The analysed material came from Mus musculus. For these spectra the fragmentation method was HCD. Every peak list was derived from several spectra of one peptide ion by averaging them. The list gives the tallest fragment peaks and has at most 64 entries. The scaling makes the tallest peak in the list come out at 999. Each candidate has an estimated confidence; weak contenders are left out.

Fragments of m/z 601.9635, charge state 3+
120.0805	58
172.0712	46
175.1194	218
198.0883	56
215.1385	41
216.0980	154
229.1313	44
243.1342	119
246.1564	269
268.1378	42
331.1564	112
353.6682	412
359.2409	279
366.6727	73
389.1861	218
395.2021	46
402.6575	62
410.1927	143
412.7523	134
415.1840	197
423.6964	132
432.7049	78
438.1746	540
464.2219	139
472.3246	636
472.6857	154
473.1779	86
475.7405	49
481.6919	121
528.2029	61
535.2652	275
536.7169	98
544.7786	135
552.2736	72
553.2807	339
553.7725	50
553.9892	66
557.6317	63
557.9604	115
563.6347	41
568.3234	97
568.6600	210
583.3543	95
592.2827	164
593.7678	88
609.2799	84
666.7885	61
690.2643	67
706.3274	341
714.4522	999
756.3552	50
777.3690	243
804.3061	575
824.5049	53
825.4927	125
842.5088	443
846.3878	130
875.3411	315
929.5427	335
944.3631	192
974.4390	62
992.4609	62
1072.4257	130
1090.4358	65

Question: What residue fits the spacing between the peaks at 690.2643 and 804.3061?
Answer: Between the peaks lies a gap of 114.0418, matching asparagine (N), for which the residue mass is 114.0429.

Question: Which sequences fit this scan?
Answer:
* (+144.10)-SYS(+79.97)AGNASQLELLAR (fairly confident, 85%)
* (+144.10)-S(+79.97)YSAGNASQLELLAR (doubtful, 15%)

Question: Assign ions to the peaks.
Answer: y6 at 714.45 | y4 at 472.32 | b6 at 804.31 | y7 at 842.51 | b6-H3PO4 at 706.33 | y8 at 929.54 | b7 at 875.34 | y3 at 359.24 | b4-H3PO4 at 535.27 | y2 at 246.16 | b7-H3PO4 at 777.37 | y1 at 175.12 | b8-H2O at 944.36 | b5-H3PO4 at 592.28 | int. SQ at 216.10 | b3-H3PO4 at 464.22 | y7-H2O^2+ at 412.75 | b9-H2O at 1072.43 | int. LE at 243.13 | y5-H2O at 583.35 | b5 at 690.26 | b9 at 1090.44 | b9-H3PO4 at 992.46 | int. SQ-H2O at 198.09 | y7-H2O at 824.50 | int. GN at 172.07 | b2 at 395.20 | y2-NH3 at 229.13 | int. LE-CO at 215.14

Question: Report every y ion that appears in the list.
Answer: y1, y2, y3, y4, y6, y7 and y8.

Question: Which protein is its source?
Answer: KN motif and ankyrin repeat domains 1 (Kank1, E9Q238), residues 323 to 337.

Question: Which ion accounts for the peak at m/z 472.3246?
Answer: For m/z 472.3246, the assignment is y4: the last 4 residues (LLAR), charge 1+.